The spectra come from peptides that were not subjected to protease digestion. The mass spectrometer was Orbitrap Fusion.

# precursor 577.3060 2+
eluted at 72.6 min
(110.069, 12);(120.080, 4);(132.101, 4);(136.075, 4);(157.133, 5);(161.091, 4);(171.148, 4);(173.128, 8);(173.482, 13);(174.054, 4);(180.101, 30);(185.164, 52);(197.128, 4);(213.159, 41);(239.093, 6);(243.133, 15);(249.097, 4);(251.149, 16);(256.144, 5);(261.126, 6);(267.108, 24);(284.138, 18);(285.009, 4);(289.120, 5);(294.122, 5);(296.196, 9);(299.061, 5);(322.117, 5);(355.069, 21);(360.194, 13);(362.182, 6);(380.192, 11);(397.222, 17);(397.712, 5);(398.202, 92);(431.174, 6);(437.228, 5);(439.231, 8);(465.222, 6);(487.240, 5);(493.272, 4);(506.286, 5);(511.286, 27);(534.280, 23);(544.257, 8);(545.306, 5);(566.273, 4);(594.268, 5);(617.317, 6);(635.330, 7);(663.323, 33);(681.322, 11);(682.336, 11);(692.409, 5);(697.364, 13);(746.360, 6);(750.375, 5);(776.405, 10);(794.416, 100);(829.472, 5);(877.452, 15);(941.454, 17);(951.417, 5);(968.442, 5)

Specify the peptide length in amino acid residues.
Residues: 9.

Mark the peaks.
132.101  y1 +L
398.202  y3 +HE
511.286  y4 +I
256.144  y4^2
697.364  y5 +W
794.416  y6 +P
397.712  y6^2
941.454  y7 +M[Oxidation]
213.159  b2 +VL
360.194  b3 +M[Oxidation]
243.133  y2-H2O
380.192  y3-H2O
493.272  y4-H2O
776.405  y6-H2O
877.452  y7-CH4SO
296.196  b3-CH4SO
439.231  b4-H2O
692.409  b6-CH4SO
829.472  b7-CH4SO
185.164  a2
545.306  parent-CH4SO^2
249.097  int HE-H2O
251.149  int IH
261.126  int LM[Oxidation]
267.108  int HE
284.138  int PW
397.222  int PWI
431.174  int M[Oxidation]PW
437.228  int WIH
534.280  int PWIH
544.257  int LM[Oxidation]PW
566.273  int WIHE
663.323  int PWIHE
110.069  immonium H

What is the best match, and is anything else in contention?
1. VLM[Oxidation]PWIHEL: near certain, 99%

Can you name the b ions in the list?
b2 and b3.

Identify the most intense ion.
That's y6 at m/z 794.416, in other words the last 6 residues (PWIHEL), charge 1+.

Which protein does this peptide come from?
NACHT, LRR and PYD domains-containing protein 1 (NLRP1, Q9C000), residues 116 to 124.

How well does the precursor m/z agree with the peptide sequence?
The calculated m/z is 577.3074, so the error is -2.3 ppm.